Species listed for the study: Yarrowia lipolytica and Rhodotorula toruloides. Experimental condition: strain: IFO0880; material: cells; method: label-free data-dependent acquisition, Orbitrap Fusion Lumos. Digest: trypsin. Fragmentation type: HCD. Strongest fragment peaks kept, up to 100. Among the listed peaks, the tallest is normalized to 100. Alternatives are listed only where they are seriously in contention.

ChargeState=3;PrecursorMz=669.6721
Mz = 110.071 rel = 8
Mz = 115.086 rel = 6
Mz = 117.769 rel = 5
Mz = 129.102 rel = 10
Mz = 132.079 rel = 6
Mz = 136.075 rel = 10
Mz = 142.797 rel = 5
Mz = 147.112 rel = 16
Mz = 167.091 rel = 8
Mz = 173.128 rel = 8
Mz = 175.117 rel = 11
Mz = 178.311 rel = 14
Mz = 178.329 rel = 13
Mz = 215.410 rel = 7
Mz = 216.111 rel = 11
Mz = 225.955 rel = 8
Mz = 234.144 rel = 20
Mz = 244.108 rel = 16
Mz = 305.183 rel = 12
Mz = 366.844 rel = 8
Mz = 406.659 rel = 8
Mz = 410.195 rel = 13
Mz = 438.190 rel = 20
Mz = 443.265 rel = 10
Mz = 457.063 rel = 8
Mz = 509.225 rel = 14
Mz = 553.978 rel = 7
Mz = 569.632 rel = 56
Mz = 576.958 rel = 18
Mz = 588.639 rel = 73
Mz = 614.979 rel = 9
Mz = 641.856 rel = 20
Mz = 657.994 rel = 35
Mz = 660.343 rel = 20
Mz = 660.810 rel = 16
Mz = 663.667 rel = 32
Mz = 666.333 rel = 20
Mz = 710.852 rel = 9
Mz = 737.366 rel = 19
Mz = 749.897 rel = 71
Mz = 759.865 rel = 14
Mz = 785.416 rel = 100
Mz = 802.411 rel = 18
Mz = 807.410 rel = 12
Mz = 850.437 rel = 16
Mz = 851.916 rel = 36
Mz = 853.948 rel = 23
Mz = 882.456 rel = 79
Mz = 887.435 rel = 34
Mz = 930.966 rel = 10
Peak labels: 110.071 is immonium H, 129.102 is y(1)-H2O, 147.112 is y(1), 216.111 is a(2), 234.144 is y(2), 244.108 is b(2), 305.183 is y(3), 410.195 is a(4), 438.190 is b(4), 509.225 is b(5), 569.632 is y(16)^3, 588.639 is y(17)^3, 641.856 is y(12)^2, 663.667 is p-H2O^3, 749.897 is y(14)^2, 759.865 is b(14)^2, 785.416 is y(15)^2, 807.410 is b(15)-H2O^2, 851.916 is b(16)^2, 853.948 is y(16)^2, 882.456 is y(17)^2, 887.435 is b(17)^2, 930.966 is b(18)^2
Peptide call: GWGHASENPRLPESLAASK
Reliability: 99%
Mods: none
Formula: C87H135N27O28
Precursor mass error: -1.3 ppm
Intensity explained: 68%
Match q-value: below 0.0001